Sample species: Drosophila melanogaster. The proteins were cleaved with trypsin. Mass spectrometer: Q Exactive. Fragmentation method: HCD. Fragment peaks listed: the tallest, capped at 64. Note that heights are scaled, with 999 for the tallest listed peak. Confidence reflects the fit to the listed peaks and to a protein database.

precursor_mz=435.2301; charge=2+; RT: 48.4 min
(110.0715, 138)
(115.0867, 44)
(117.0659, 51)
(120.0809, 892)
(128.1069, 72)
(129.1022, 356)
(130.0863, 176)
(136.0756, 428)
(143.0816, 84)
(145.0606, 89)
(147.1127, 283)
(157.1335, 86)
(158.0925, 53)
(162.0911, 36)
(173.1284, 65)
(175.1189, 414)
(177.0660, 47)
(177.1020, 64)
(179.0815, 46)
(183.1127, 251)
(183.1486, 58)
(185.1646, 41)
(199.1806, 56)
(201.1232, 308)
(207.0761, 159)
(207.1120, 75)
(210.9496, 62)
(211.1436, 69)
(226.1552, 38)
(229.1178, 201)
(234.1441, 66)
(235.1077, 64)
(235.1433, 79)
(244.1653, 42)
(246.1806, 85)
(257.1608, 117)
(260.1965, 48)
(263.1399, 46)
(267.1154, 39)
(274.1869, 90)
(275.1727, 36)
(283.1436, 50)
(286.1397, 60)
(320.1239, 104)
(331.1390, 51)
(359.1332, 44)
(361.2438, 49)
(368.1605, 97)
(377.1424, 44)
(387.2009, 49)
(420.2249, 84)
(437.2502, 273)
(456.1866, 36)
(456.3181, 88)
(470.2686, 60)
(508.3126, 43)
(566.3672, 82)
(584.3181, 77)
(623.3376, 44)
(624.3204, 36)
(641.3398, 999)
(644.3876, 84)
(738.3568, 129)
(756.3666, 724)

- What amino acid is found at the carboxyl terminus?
  R, that is, arginine.

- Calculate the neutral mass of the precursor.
  With 1.00728 as the proton mass, (m/z − 1.00728) × 2 = 868.446 Da.

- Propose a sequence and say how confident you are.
  1. LN[Deamidated]GFYVR (99%)

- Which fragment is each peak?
  175.1189 is y1 | 274.1869 is y2 | 437.2502 is y3 | 584.3181 is y4 | 641.3398 is y5 | 756.3666 is y6 | 229.1178 is b2 | 286.1397 is b3 | 158.0925 is y1-NH3 | 257.1608 is y2-NH3 | 420.2249 is y3-NH3 | 201.1232 is a2 | 235.1433 is internal YV-CO | 263.1399 is internal YV | 320.1239 is internal N[Deamidated]GF | 368.1605 is internal GFY | 120.0809 is F immonium | 136.0756 is Y immonium

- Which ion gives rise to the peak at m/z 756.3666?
  The signal at m/z 756.3666 is annotated y6: the last 6 residues (NGFYVR), charge 1+.

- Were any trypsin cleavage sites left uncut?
  Zero.

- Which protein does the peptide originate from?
  Protein sex-lethal (ssx, O76876), residues 154 to 160.